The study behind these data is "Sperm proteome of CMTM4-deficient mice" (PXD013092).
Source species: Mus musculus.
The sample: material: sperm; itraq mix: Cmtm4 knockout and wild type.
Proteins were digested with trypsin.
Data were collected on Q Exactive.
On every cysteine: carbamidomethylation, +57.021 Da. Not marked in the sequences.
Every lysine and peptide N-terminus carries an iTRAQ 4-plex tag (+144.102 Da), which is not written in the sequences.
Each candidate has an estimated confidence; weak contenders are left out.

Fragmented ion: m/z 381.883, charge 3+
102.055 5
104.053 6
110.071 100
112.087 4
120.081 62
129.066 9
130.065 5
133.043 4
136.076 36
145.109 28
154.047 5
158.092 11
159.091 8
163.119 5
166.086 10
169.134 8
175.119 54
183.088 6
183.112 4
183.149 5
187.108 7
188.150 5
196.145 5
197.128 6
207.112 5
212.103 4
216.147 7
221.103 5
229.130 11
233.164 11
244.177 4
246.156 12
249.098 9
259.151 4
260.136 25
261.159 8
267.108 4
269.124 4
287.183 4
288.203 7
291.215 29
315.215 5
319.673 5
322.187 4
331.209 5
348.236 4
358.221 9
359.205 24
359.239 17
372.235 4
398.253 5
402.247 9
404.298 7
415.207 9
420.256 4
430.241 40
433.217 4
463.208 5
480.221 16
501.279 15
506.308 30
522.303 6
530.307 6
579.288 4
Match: DVAAHFLAR, 0.99
Modifications: only the fixed ones; Calculated mass: 1142.6318 Da; Intensity explained: 60%; Cleavages seen: 8 of 8; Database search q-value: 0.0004; Order not fixed by the main ion series: none
Identified fragments: 110.071 imm(H), 112.087 imm(R-NH3), 120.081 imm(F), 145.109 whole tag, 158.092 y1-NH3, 175.119 y1, 229.130 y2-NH3, 233.164 int FL-CO, 246.156 y2, 260.136 b1, 261.159 int FL, 319.673 b5^2, 322.187 y5^2, 331.209 a2, 359.205 b2, 359.239 y3, 402.247 a3, 430.241 b3, 501.279 b4, 506.308 y4